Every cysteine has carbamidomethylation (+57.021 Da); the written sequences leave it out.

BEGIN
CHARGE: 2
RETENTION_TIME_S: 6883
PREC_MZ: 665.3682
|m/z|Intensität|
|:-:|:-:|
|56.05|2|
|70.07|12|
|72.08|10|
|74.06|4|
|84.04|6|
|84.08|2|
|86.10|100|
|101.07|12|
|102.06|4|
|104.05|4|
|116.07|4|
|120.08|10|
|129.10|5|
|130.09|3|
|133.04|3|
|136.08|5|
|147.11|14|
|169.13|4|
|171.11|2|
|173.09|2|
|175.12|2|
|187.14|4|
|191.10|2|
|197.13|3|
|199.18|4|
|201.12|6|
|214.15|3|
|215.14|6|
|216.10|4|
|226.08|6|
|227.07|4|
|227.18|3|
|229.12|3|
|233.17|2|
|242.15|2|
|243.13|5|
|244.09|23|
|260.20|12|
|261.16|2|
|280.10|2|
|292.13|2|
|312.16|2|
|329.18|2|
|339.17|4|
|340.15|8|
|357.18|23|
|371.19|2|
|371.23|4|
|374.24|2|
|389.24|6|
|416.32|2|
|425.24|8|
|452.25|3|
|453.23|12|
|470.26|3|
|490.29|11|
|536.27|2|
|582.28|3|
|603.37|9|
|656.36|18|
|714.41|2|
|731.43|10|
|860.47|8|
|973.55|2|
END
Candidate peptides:
1) QDLLEQLTELK - 99%
Elemental formula: C58H100N14O21
Monoisotopic mass: 1328.7187 Da
Precursor error: +2.3 ppm
Matched intensity: 81%
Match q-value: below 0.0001
Protein match: Large subunit ribosomal protein L29 (CNAG_00771, J9VF13)
Species: Cryptococcus neoformans
Residues whose order the peaks leave open: Q1-D2
Peak labels: [(86.10, "immonium L/I"), (244.09, "b2+"), (357.18, "b3+"), (656.36, "precursor-H2O++"), (147.11, "y1+"), (260.20, "y2+"), (101.07, "a1+"), (453.23, "b4-NH3+"), (490.29, "y4+"), (731.43, "y6+"), (603.37, "y5+"), (340.15, "b3-NH3+"), (860.47, "y7+"), (201.12, "internal DL-CO"), (84.04, "immonium E-H2O"), (389.24, "y3+"), (226.08, "b2-H2O+"), (215.14, "internal LT"), (129.10, "y1-H2O+"), (243.13, "internal LE"), (187.14, "internal LT-CO"), (227.07, "b2-NH3+"), (339.17, "b3-H2O+"), (102.06, "immonium E"), (216.10, "a2+"), (371.23, "y3-H2O+"), (74.06, "immonium T"), (199.18, "internal LL-CO"), (229.12, "internal DL"), (452.25, "b4-H2O+"), (130.09, "y1-NH3+"), (197.13, "internal LT-H2O"), (582.28, "b5-NH3+"), (470.26, "b4+"), (227.18, "internal LL"), (214.15, "internal QL-CO"), (714.41, "y6-NH3+"), (371.19, "internal LEQ"), (329.18, "a3+"), (84.08, "immonium K-NH3"), (973.55, "y8+"), (242.15, "internal QL")]

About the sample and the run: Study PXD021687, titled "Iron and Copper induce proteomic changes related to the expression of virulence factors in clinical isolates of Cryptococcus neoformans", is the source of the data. Material from Cryptococcus neoformans VNI was analysed. Proteolysis: trypsin. The instrument used was Q Exactive HF.